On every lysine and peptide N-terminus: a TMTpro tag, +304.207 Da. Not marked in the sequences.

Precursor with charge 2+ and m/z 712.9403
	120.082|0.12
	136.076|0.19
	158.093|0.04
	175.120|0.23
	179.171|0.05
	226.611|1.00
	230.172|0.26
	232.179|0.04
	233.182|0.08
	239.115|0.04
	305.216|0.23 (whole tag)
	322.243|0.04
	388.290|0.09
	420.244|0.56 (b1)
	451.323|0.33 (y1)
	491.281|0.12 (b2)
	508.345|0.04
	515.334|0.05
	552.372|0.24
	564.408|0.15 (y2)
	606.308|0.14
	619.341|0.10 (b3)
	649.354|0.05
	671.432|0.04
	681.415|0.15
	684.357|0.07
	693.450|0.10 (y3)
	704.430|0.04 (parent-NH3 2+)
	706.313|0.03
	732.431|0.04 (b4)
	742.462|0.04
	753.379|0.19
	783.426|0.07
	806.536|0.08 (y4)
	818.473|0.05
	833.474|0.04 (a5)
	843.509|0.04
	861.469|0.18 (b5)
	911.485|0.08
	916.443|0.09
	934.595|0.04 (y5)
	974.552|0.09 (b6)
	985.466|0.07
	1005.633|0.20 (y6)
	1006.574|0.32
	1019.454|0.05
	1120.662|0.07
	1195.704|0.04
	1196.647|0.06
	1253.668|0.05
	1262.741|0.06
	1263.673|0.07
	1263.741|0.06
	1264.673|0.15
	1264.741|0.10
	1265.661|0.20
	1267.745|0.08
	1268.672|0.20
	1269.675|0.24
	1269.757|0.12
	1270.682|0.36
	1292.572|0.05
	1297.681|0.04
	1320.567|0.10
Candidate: DAQIELK - uncertain, 55%; DAQILEK - outside chance, 20%
The peaks leave doubt about the order of one residue pair.

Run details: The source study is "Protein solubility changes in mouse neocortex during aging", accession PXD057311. The biological source of the sample is Mus musculus. Digest: trypsin. Acquisition: HCD on Orbitrap Exploris 480.